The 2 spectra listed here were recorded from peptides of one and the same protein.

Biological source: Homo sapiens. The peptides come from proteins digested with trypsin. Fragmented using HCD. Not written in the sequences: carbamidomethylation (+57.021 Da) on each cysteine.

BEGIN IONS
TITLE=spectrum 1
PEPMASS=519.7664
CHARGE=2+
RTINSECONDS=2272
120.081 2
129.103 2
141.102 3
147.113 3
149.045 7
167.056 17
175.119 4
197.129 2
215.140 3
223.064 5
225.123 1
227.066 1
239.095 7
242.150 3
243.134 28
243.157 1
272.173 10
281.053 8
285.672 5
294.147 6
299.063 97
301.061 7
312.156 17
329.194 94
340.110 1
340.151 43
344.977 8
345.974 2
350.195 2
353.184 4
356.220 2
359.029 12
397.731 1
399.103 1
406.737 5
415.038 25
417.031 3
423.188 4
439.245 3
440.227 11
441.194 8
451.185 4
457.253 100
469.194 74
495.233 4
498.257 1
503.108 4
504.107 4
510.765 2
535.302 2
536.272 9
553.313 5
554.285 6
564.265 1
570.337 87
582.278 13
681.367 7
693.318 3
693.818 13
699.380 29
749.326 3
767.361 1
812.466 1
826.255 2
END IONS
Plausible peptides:
#1 [Gln->pyro-Glu]-QDLEIQGPR | 99%
Annotated peaks: y1 175.119, y2 272.173, y3 329.194, y4 457.253, y5 570.337, y5++ 285.672, y6 699.380, y6++ 350.195, y7 812.466, y7++ 406.737, b2 227.066, b3 340.151, b4 469.194, b5 582.278, b7 767.361, y4-H2O 439.245, y4-NH3 440.227, y5-NH3 553.313, y6-H2O 681.367, y7-H2O++ 397.731, b4-H2O 451.185, b5-H2O 564.265, a3 312.156, a5 554.285, p-H2O++ 510.765, internal-LE-CO 215.140, internal-LE-H2O 225.123, internal-IQ 242.150, internal-LE 243.134, internal-LEI 356.220

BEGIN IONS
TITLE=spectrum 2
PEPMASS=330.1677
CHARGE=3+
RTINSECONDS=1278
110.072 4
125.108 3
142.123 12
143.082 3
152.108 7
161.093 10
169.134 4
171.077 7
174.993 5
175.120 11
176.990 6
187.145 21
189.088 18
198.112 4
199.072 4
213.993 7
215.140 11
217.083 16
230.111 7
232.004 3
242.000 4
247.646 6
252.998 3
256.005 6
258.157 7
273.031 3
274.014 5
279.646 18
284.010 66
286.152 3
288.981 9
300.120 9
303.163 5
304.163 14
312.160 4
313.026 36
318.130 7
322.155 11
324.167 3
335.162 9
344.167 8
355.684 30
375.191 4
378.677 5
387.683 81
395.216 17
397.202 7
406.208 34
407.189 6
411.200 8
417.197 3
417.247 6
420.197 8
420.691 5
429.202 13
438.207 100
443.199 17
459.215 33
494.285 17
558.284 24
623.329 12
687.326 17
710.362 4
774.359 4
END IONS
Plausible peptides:
#1 LTSEVHM[Oxidation]R | 99%
Annotated peaks: y1 175.120, y2 322.155, y3 459.215, y3++ 230.111, y4 558.284, y4++ 279.646, y5 687.326, y5++ 344.167, y6 774.359, y6++ 387.683, y7++ 438.207, b2 215.140, y2-CH4SO 258.157, y3-CH4SO 395.216, y3-CH4SO++ 198.112, y4-CH4SO 494.285, y4-CH4SO++ 247.646, y5-CH4SO 623.329, y5-H2O++ 335.162, y6-CH4SO 710.362, y6-CH4SO++ 355.684, y6-H2O++ 378.677, y7-CH4SO++ 406.208, y7-H2O++ 429.202, a2 187.145, p-H2O+++ 324.167, internal-TS-CO 161.093, internal-TS-H2O 171.077, internal-TS 189.088, internal-SE-H2O 199.072, internal-SE 217.083, internal-TSE-H2O 300.120, internal-TSE 318.130, internal-TSEV 417.197, immonium H 110.072

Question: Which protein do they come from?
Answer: Trafficking protein particle complex subunit 8 (TRAPPC8, Q9Y2L5).

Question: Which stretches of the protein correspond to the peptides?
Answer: LTSEVHMR (49-56), QDLEIQGPR (876-884).

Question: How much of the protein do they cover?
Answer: The peptides include 17 of the 1435 residues of the protein (1%).